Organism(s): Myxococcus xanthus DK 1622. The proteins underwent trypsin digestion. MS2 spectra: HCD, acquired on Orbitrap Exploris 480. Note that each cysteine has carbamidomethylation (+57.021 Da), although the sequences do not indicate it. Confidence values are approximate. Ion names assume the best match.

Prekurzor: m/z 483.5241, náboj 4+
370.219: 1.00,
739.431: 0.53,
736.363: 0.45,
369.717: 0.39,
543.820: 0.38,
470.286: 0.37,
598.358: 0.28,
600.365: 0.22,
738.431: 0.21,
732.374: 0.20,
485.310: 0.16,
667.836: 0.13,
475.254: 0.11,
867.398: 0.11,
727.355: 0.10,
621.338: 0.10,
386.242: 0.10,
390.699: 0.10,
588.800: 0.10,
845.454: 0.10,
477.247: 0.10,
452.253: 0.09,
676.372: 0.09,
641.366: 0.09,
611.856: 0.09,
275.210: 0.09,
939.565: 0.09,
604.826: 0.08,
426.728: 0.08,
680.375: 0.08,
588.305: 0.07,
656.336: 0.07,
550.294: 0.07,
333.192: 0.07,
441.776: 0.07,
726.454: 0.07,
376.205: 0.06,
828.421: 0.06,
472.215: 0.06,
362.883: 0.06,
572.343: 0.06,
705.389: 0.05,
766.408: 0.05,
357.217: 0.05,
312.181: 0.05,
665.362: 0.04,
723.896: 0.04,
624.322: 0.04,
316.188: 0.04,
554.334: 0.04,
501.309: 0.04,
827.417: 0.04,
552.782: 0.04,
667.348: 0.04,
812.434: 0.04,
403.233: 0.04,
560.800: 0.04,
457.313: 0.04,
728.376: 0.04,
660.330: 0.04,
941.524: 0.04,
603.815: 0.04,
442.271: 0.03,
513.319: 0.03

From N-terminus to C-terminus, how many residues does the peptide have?
The peptide has 18 residues.

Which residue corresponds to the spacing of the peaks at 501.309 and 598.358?
Gap: 97.049 | Match: proline (P) | Residue mass: 97.053

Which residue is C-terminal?
K, lysine.

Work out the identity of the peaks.
275.21 → y2
357.22 → internal-VTGV
362.88 → y10+++
386.24 → b4
441.78 → y8++
452.25 → internal-KPPE
457.31 → a5
470.29 → y9++
485.31 → b5
501.31 → y4
543.82 → y10++
554.33 → b6-H2O
572.34 → b6
598.36 → y5
600.37 → y11++
680.38 → y12++
723.90 → y13++
726.45 → y6
732.37 → b7
845.45 → b8
939.57 → y9

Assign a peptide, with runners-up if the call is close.
KVTGVSCLFGGVKPPEKK
Confidence: 99%